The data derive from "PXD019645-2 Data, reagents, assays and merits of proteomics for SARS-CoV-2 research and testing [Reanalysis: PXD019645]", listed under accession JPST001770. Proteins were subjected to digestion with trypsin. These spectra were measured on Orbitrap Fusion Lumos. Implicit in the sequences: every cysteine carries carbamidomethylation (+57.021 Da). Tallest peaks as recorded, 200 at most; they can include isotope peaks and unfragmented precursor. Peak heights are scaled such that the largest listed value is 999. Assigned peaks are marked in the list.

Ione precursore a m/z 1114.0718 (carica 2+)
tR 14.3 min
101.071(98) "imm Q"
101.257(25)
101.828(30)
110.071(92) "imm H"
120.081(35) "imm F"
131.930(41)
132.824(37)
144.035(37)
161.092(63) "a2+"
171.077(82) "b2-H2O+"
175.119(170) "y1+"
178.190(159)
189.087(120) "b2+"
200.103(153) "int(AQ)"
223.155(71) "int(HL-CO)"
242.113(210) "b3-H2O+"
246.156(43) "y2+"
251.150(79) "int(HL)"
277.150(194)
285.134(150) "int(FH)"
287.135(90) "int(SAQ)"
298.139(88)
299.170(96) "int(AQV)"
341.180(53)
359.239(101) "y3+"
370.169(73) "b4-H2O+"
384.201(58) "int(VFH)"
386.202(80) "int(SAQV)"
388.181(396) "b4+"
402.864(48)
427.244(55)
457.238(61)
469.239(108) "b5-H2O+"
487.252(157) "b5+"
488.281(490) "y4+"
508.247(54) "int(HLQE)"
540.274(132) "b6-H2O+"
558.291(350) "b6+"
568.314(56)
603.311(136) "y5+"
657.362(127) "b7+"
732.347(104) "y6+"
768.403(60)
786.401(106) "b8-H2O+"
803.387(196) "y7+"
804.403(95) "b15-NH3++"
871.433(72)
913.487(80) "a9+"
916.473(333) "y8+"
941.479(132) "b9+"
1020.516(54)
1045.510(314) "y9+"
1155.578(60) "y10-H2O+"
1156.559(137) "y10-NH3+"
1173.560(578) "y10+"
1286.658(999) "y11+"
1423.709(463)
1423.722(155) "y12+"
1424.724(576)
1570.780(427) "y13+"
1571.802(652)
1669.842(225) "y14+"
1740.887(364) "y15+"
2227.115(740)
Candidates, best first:
  TSAQVAVFHLQEIAEDELAR, 0.99
Calculated monoisotopic mass: 2226.1281 Da; Precursor error: +0.4 ppm; Matched intensity: 70%; Cleavages seen: 17 of 19; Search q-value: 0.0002; Stretches of unproven order: T1-S2, A3-Q4